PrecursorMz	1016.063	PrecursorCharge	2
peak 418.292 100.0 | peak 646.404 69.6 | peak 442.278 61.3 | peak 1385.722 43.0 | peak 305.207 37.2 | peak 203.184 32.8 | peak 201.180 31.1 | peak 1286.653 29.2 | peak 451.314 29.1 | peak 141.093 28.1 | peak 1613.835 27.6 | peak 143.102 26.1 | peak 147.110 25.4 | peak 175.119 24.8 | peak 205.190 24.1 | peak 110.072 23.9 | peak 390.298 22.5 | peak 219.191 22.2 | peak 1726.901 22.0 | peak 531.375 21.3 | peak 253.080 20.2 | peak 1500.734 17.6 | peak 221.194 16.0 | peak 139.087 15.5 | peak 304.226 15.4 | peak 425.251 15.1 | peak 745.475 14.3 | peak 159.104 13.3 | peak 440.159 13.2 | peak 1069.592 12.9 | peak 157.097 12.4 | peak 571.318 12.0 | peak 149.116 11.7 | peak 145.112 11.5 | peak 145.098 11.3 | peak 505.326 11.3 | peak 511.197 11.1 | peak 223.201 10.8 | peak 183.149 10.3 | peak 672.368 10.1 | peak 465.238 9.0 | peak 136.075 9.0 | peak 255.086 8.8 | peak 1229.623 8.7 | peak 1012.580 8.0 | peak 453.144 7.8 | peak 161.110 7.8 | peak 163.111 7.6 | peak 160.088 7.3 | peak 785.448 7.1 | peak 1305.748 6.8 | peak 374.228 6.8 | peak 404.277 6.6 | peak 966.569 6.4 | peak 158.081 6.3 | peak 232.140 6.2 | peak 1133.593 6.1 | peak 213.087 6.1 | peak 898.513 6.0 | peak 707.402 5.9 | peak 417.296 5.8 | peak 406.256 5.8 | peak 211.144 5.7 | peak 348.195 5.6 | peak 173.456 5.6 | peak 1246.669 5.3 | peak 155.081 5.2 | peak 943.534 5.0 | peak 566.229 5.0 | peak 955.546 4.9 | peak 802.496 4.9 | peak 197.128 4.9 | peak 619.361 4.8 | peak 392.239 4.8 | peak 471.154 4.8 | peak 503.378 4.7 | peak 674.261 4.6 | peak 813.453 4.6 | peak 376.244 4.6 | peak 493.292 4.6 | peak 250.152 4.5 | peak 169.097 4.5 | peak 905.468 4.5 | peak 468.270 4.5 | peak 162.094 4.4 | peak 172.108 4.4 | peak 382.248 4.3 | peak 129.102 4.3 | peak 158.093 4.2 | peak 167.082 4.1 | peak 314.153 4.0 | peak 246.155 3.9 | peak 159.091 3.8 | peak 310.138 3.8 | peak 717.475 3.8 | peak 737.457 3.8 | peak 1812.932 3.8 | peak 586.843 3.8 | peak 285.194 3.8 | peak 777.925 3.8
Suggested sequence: (itraq8)-ILDVGC(cam)GGGLLTEPLGR
Confidence: secure
Runners-up: none
Modifications: an iTRAQ 8-plex tag on the N-terminus and carbamidomethylation on C6
Chemical formula: C81[13C]7H151N24[15N]O27S
Share of listed intensity explained: 45%
Bond coverage: 15 of 16
Stretches of unproven order: P14-L15
Fragment annotation: [(175.119, "y1 +R"), (232.140, "y2 +G"), (442.278, "y4 +PL"), (571.318, "y5 +E"), (672.368, "y6 +T"), (785.448, "y7 +L"), (955.546, "y9 +GL"), (1012.580, "y10 +G"), (1069.592, "y11 +G"), (1229.623, "y12 +C(cam)"), (1286.653, "y13 +G"), (1385.722, "y14 +V"), (1500.734, "y15 +D"), (1613.835, "y16 +L"), (418.292, "b1 +(itraq8)-I"), (531.375, "b2 +L"), (646.404, "b3 +D"), (745.475, "b4 +V"), (802.496, "b5 +G"), (1133.593, "b9"), (1246.669, "b10 +L"), (158.093, "y1-NH3"), (425.251, "y4-NH3"), (390.298, "a1"), (503.378, "a2"), (717.475, "a4"), (129.102, "internal-VG-CO"), (157.097, "internal-VG"), (183.149, "internal-PL-CO"), (211.144, "internal-PL")]

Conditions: Origin (species): Sus scrofa domesticus. Recorded for this sample: run type: fraction series; strain: Duroc x Landrace x Large White crossbred; material: longissimus dorsi skeletal muscle; multiplexed diets: control (1.31% lysine), lysine deficiency (0.83% lysine), lysine rescue, pooled reference; fraction: 8. The peptides result from digestion with trypsin. Instrument and fragmentation method: Orbitrap Fusion, HCD.